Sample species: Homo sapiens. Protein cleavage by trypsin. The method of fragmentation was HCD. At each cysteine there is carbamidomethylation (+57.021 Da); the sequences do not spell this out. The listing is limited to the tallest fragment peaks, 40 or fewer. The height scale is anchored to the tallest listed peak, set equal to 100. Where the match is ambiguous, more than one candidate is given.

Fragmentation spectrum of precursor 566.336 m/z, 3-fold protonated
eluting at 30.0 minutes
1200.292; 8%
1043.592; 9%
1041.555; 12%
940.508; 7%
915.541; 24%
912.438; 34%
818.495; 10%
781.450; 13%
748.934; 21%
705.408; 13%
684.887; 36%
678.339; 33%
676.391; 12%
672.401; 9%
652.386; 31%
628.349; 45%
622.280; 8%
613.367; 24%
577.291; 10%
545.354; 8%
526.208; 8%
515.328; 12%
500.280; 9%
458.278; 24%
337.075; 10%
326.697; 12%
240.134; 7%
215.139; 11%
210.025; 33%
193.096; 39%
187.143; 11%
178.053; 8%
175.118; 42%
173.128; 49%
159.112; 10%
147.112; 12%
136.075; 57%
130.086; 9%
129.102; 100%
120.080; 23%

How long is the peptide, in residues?
Its length is 14 residues.

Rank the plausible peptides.
SLKLTLTCKHQLVR - firm, 99%

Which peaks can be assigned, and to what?
173.13 -> a2 | 175.12 -> y1 | 326.70 -> y5++ | 515.33 -> y4 | 628.35 -> y10++ | 652.39 -> y5 | 684.89 -> y11++ | 748.93 -> y12++ | 940.51 -> y7 | 1041.56 -> y8

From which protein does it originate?
Cysteine-rich secretory protein 3 (CRISP3, P54108), residues 218 to 231.